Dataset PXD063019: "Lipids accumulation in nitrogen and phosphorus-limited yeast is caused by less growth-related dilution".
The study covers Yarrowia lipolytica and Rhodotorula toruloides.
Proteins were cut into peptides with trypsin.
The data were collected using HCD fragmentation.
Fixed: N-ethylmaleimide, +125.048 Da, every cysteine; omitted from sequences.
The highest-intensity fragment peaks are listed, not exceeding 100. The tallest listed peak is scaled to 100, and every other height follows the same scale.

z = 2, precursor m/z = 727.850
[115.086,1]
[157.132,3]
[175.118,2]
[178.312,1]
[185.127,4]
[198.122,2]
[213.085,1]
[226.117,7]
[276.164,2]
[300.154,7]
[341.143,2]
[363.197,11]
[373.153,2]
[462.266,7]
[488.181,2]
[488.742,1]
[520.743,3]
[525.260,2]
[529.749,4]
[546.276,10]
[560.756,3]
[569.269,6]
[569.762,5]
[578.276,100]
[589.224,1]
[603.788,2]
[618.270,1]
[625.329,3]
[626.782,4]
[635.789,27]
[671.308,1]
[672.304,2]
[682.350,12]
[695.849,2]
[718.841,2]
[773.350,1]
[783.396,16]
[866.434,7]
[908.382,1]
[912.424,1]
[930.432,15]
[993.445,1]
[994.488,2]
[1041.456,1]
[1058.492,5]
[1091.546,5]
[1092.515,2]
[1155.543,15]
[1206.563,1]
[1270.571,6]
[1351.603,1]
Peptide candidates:
1. LADPQM(+15.99)TGYVSTR, 99%
PTMs: oxidation on M6
Elemental formula: C61H99N17O22S
Calculated monoisotopic mass: 1453.6871 Da
Matched intensity: 95%
Backbone bonds with an ion: 12 of 12
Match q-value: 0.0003
Precursor neutral mass: 1453.685 Da
Order not fixed by the main ion series: none
Fragment annotation: 157.132 -> a2; 175.118 -> y1; 185.127 -> b2; 198.122 -> int. PQ-CO; 213.085 -> int. DP; 226.117 -> int. PQ; 276.164 -> y2; 300.154 -> b3; 341.143 -> int. DPQ; 363.197 -> y3; 373.153 -> int. PQM(+15.99); 462.266 -> y4; 488.181 -> int. DPQM(+15.99); 520.743 -> y9-H2O²⁺; 525.260 -> b5; 529.749 -> y9²⁺; 546.276 -> y10-CH4SO²⁺; 569.269 -> y10-H2O²⁺; 569.762 -> y10-NH3²⁺; 578.276 -> y10²⁺; 603.788 -> y11-CH4SO²⁺; 625.329 -> y5; 626.782 -> y11-H2O²⁺; 635.789 -> y11²⁺; 671.308 -> y12²⁺; 672.304 -> b6; 682.350 -> y6; 695.849 -> p-CH4SO²⁺; 718.841 -> p-H2O²⁺; 773.350 -> b7; 783.396 -> y7; 866.434 -> y8-CH4SO; 912.424 -> y8-H2O; 930.432 -> y8; 994.488 -> y9-CH4SO; 1041.456 -> y9-NH3; 1058.492 -> y9; 1091.546 -> y10-CH4SO; 1155.543 -> y10; 1270.571 -> y11